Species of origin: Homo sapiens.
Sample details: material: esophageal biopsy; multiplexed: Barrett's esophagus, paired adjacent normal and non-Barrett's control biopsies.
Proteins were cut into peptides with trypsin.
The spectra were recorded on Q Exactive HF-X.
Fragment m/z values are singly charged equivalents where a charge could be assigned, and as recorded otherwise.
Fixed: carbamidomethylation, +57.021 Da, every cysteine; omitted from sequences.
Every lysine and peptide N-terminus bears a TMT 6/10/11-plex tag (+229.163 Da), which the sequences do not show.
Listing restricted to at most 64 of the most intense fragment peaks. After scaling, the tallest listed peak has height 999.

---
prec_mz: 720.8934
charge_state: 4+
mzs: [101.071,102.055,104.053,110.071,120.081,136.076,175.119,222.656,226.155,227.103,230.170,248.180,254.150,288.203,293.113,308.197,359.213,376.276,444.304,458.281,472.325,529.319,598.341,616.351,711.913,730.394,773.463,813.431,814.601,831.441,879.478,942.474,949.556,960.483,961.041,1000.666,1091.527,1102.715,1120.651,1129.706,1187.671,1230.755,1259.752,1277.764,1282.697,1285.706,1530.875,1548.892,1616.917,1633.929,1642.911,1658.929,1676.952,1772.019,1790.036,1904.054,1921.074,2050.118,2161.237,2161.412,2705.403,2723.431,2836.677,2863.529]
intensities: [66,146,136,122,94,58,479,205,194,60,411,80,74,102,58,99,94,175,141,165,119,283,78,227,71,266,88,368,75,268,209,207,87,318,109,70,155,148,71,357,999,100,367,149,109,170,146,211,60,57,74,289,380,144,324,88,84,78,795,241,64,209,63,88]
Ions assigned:
175.119: y(1)
444.304: y(3)
222.656: y(3)++
773.463: y(6)
1548.892: y(11)
1676.952: y(12)
1790.036: y(13)
1921.074: y(14)
961.041: y(14)++
2050.118: y(15)
359.213: b(1)
458.281: b(2)
529.319: b(3)
616.351: b(4)
730.394: b(5)
831.441: b(6)
960.483: b(7)
1091.527: b(8)
1530.875: y(11)-H2O
1658.929: y(12)-H2O
1772.019: y(13)-H2O
1904.054: y(14)-NH3
598.341: b(4)-H2O
813.431: b(6)-H2O
942.474: b(7)-H2O
101.071: immonium Q
102.055: immonium E
104.053: immonium M
230.170: tag ion
Suggested sequence: EVASNTEMIQTSKTEITDLRR
How sure: 99%
Alternatives: none
PTMs: only the fixed ones; Calculated mass: 2879.5428 Da; Cleavages seen: 13 of 20; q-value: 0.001; Protein match: Keratin, type I cytoskeletal 15 (KRT15, P19012); Location: 307-327; Residues whose order the peaks leave open: T11-E15, I16-D18, L19-R20